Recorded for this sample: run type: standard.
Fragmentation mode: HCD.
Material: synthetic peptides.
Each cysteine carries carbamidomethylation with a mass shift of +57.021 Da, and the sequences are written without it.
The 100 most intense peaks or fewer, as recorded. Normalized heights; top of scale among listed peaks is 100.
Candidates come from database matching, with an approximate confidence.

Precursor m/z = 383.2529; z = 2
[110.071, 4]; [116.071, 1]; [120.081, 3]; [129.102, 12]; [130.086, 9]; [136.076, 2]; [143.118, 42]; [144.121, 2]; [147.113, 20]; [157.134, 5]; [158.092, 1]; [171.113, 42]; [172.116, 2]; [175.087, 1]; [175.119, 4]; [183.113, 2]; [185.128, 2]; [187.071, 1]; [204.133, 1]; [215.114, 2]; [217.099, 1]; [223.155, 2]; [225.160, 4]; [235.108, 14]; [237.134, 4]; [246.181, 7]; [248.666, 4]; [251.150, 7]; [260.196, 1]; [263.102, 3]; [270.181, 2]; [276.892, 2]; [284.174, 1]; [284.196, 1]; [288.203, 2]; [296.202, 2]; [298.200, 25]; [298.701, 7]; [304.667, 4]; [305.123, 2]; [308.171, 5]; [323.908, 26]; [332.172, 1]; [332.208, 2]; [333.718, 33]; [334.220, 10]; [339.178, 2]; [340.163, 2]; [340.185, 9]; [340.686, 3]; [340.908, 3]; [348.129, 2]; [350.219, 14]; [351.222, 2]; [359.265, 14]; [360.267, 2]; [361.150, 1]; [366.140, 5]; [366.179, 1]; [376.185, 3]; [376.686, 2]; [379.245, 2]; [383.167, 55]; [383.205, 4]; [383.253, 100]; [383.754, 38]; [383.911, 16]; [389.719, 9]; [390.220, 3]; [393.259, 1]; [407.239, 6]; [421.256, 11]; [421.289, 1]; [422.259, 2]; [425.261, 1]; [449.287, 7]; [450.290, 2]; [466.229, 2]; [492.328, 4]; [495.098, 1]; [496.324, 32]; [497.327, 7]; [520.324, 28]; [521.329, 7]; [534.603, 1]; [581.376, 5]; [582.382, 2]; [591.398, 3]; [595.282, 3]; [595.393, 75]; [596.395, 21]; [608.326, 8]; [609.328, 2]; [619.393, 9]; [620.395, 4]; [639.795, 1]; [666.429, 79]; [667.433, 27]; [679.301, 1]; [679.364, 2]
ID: VAVHLVK (99%)
Calculated mass: 764.4909 Da; Precursor error: +0.5 ppm; Measured neutral mass: 764.491 Da
Labelled peaks:
precursor++: 383.253
y6: 666.429
y5: 595.393
a2: 143.118
b2: 171.113
precursor++ isotope: 383.754
y6++: 333.718
y4: 496.324
b5: 520.324
y6 isotope: 667.433
y5++: 298.200
y5 isotope: 596.395
y1: 147.113
y3: 359.265
internal VHL: 350.219
y1-H2O: 129.102
internal AVHL: 421.256
y6++ isotope: 334.220
y1-NH3: 130.086
b6: 619.393
y5++ isotope: 298.701
internal HL: 251.150
b5 isotope: 521.329
y4 isotope: 497.327
y2: 246.181
internal VHLV: 449.287
b4: 407.239
internal AVH: 308.171
a5: 492.328
y4++: 248.666
internal VH: 237.134
H immonium: 110.071
b6 isotope: 620.395
a6: 591.398
a2 isotope: 144.121
internal VHL isotope: 351.222
b2 isotope: 172.116
a4: 379.245
internal AVHL isotope: 422.259
y3 isotope: 360.267
b3: 270.181
internal HL-CO: 223.155
internal VHLV isotope: 450.290